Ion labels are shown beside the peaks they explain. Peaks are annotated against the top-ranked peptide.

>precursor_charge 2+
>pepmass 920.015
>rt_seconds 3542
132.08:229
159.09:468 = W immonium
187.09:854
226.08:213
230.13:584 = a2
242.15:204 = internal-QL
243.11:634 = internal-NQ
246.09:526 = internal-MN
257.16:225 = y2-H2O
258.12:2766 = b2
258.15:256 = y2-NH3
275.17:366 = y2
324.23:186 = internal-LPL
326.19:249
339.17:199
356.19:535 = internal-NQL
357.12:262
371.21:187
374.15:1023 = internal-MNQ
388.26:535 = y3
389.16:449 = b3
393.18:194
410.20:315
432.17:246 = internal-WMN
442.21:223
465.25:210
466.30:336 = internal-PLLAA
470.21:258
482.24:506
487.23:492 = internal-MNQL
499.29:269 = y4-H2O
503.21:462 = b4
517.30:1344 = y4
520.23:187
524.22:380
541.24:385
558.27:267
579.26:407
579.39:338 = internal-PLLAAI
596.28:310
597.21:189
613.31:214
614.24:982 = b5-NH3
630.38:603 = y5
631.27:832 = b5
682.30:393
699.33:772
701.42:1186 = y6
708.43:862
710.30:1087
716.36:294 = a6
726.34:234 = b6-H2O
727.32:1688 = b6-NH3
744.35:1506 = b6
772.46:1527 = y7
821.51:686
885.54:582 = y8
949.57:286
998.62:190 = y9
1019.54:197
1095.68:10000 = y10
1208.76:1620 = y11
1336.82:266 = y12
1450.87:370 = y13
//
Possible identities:
1. AWMNQLPLLAAIEIQK | 99%
Chemical formula: C85H139N21O22S; Matched intensity: 76%; Source protein: Biotinidase (BTD, P43251); Residues: 271-286; Organism: Homo sapiens; Residues whose order the peaks leave open: A1-W2, Q15-K16

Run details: The sample analysed here came from Homo sapiens. Dissociation method: HCD.